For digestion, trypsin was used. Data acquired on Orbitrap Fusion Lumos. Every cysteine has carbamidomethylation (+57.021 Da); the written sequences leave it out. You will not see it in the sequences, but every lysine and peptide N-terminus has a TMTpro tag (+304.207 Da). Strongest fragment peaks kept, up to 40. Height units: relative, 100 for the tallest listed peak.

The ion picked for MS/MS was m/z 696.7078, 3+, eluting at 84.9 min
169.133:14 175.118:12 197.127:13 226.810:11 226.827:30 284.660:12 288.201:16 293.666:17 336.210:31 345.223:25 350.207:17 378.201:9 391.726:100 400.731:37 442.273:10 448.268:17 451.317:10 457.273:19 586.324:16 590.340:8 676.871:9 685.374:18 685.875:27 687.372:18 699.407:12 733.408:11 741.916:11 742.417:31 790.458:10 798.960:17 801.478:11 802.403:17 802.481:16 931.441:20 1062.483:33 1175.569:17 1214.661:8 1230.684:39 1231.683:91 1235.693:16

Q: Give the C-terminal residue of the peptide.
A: Arginine (R)

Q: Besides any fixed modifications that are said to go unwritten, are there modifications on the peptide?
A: The answer is no.

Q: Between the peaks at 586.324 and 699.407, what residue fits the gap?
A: Subtraction gives 113.083, which matches the residue mass of leucine or isoleucine (L/I) (113.084).

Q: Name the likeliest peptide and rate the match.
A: HSGITLLMEDLNDGLR
How sure: 99%

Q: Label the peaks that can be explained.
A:
| m/z | ion |
|---|---|
| 175.118 | y1 |
| 284.660 | b3-H2O++ |
| 288.201 | y2 |
| 293.666 | b3++ |
| 345.223 | y3 |
| 350.207 | b4++ |
| 391.726 | b5-H2O++ |
| 400.731 | b5++ |
| 442.273 | b1 |
| 448.268 | b6-H2O++ |
| 457.273 | b6++ |
| 586.324 | b3 |
| 687.372 | y6 |
| 699.407 | b4 |
| 802.403 | y7 |
| 931.441 | y8 |
| 1062.483 | y9 |
| 1175.569 | y10 |

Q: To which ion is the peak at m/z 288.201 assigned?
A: m/z 288.201 = y2; the last 2 residues (LR), charge 1+.

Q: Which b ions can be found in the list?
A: b1, b3, b4, b5 and b6.